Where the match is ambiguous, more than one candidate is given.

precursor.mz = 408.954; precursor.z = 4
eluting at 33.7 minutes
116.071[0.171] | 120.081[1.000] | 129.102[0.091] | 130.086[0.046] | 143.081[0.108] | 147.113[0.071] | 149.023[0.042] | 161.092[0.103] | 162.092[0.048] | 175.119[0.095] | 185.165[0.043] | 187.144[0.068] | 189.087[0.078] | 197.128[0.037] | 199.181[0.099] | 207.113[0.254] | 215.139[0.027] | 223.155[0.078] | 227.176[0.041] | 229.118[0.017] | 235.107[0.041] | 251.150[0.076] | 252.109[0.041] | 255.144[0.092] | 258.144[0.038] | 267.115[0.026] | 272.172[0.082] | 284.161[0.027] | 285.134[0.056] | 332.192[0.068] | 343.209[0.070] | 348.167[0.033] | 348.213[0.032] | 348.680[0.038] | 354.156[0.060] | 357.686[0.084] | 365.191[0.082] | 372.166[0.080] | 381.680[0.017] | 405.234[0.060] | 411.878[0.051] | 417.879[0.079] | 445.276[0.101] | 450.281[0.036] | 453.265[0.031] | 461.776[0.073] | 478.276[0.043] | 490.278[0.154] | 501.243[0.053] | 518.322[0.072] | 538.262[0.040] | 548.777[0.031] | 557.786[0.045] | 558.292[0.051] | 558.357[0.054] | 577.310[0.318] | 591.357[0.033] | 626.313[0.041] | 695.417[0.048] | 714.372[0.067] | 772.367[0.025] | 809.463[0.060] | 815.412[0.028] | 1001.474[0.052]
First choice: FSFHLDATHSFAPR
How sure: 99%
Runners-up: none found
Elemental formula: C76H105N21O20; Monoisotopic mass: 1631.7845 Da; Protein match: DNA phosphorothioation-dependent restriction protein DptF (dptF, E2D683)
Assignments: 120.081 (imm(F)), 175.119 (y1), 207.113 (a2), 223.155 (int. HL-CO), 229.118 (int. LD), 235.107 (b2), 251.150 (int. HL), 255.144 (y2-NH3), 272.172 (y2), 285.134 (int. FH), 343.209 (y3), 348.680 (y6-H2O(2+)), 354.156 (int. SFH-H2O), 357.686 (y6(2+)), 372.166 (int. SFH), 417.879 (y11(3+)), 490.278 (y4), 501.243 (y9(2+)), 548.777 (y10-H2O(2+)), 557.786 (y10(2+)), 558.292 (y10(2+) isotope), 577.310 (y5), 626.313 (y11(2+)), 714.372 (y6), 815.412 (y7), 1001.474 (y9)

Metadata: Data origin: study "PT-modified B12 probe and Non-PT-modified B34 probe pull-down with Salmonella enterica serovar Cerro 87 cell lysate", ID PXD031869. This sample is of Salmonella enterica subsp. enterica serovar Cerro origin. Sample details: strain: Cerro 87; material: cell lysate pull-down; medium: LB; treatment: PT-modified DNA probe B12 pull-down. Enzyme: trypsin. Measured on Q Exactive.